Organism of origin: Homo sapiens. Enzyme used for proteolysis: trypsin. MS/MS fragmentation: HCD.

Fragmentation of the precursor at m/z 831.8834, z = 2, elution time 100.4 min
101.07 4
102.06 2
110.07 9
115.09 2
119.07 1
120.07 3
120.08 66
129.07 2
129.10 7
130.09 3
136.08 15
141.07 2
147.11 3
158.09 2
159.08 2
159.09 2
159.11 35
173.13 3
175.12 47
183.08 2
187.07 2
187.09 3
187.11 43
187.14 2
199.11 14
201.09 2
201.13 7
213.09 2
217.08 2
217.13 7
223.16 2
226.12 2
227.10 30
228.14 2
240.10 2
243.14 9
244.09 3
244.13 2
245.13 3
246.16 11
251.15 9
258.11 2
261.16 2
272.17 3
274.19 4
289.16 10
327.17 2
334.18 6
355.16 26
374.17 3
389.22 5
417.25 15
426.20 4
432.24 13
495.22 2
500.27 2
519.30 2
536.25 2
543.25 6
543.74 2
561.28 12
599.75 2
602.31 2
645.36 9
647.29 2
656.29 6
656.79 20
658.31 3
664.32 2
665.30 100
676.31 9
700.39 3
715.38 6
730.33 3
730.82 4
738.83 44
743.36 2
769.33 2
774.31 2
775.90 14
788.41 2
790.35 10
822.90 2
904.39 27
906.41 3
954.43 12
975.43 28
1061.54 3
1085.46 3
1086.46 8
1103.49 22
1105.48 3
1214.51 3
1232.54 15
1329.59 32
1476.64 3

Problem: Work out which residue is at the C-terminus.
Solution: R, that is, arginine.

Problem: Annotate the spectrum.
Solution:
  175.12 y(1)
  246.16 y(2)
  432.24 y(3)
  561.28 y(4)
  676.31 y(5)
  790.35 y(6)
  904.39 y(7)
  975.43 y(8)
  1103.49 y(9)
  1232.54 y(10)
  1329.59 y(11)
  665.30 y(11)++
  738.83 y(12)++
  187.11 b(2)
  334.18 b(3)
  158.09 y(1)-NH3
  1086.46 y(9)-NH3
  656.29 y(11)-H2O++
  656.79 y(11)-NH3++
  1085.46 b(10)-NH3
  159.11 a(2)
  199.11 PE-CO internal
  217.13 FP-CO internal
  227.10 PE internal
  240.10 EQ-H2O internal
  245.13 FP internal
  258.11 EQ internal
  355.16 PEQ internal
  374.17 FPE internal
  426.20 PEQA internal
  101.07 Q immonium
  102.06 E immonium
  120.08 F immonium
  159.09 W immonium

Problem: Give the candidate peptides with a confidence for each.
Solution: SVFPEQANNN[Deamidated]EWAR [high]

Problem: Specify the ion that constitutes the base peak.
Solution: m/z 665.30 is y(11)++: the last 11 residues (PEQANNNEWAR), charge 2+.

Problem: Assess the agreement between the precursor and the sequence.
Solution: The deviation from the calculated m/z of 831.8790 is +5.3 ppm.

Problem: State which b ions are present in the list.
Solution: b2 and b3.

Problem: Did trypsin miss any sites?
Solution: No, none.